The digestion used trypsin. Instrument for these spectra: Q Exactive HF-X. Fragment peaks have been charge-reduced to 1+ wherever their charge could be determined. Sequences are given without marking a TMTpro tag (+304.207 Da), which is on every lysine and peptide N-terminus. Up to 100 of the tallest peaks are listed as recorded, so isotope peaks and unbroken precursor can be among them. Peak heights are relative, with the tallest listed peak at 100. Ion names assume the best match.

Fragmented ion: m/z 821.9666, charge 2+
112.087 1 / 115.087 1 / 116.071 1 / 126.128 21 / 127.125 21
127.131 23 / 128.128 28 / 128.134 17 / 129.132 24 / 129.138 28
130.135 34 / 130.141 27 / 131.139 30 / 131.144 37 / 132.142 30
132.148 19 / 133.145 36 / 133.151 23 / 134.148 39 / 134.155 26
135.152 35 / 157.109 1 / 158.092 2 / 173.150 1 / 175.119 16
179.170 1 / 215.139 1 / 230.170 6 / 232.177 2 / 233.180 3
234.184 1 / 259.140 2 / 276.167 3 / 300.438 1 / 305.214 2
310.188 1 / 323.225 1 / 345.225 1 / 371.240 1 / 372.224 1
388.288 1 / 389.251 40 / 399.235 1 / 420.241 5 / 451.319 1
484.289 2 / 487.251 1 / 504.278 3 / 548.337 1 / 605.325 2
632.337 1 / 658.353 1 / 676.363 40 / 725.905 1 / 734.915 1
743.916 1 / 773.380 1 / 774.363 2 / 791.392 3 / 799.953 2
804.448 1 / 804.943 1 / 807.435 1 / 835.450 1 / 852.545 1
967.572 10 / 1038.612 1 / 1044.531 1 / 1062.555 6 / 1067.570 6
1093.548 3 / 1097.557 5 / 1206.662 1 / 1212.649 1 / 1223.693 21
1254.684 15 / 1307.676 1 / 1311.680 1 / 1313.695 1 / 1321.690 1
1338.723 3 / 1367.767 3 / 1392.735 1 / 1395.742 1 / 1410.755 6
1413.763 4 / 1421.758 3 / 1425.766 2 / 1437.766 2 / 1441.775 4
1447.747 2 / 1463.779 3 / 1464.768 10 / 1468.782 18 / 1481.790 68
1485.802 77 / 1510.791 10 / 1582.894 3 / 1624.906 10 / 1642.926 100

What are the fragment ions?
175.119: y1 +R, 276.167: y2 +T, 389.251: y3 +L, 504.278: y4 +D, 605.325: y5 +T, 676.363: y6 +A, 791.392: y7 +D, 1223.693: y8 +K, 420.241: b1 +D, 852.545: b2 +K, 967.572: b3 +D, 1038.612: b4 +A, 1254.684: b6 +TD, 1367.767: b7 +L, 734.915: b8^2+ +T, 157.109: y1-H2O, 158.092: y1-NH3, 259.140: y2-NH3, 371.240: y3-H2O, 372.224: y3-NH3, 487.251: y4-NH3, 658.353: y6-H2O, 773.380: y7-H2O, 774.363: y7-NH3, 1206.662: y8-NH3, 725.905: b8-H2O^2+, 1642.926: precursor, 112.087: R-NH3 immonium, 305.214: intact tag, 126.128: reporter ion, 127.125: reporter ion, 127.131: reporter ion, 128.128: reporter ion, 128.134: reporter ion, 129.132: reporter ion, 129.138: reporter ion, 130.135: reporter ion, 130.141: reporter ion, 131.139: reporter ion, 131.144: reporter ion, 132.142: reporter ion, 132.148: reporter ion, 133.145: reporter ion, 133.151: reporter ion, 134.148: reporter ion, 134.155: reporter ion, 135.152: reporter ion

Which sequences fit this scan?
DKDATDLTR
Est. probability: 0.99
Other possibilities: none in contention

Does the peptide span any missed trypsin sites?
After K2; 1 in total.

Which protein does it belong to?
Titin (TTN, Q8WZ42), residues 19165 to 19173.

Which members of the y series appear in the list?
y1, y2, y3, y4, y5, y6, y7 and y8.